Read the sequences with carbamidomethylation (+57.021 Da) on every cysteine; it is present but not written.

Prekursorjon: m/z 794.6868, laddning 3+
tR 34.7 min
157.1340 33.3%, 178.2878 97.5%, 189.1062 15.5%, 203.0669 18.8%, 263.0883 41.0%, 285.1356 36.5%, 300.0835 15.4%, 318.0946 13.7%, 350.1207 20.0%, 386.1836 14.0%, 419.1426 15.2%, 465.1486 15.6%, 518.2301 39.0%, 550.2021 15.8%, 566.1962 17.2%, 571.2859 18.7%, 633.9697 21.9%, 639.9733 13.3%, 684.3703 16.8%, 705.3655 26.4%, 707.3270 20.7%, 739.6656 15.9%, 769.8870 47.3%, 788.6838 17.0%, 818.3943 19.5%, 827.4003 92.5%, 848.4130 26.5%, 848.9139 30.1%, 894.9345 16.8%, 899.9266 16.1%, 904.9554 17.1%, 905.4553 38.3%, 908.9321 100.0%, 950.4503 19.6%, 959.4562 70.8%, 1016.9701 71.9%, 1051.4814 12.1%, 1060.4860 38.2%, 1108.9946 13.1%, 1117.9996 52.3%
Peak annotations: none made
Best match: unassigned

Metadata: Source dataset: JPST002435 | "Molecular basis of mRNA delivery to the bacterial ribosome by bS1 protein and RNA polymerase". Species: Escherichia coli. Whole-cell cross-linking of E. coli, RpoB pull-down, digestion, peptide size-exclusion chromatography fractionation; LC-MS/MS on Orbitrap Fusion Lumos. Sample details: fraction: peptide SEC fraction 8. Enzyme: trypsin. Tandem mass spectra were obtained on Orbitrap Fusion Lumos by means of HCD fragmentation.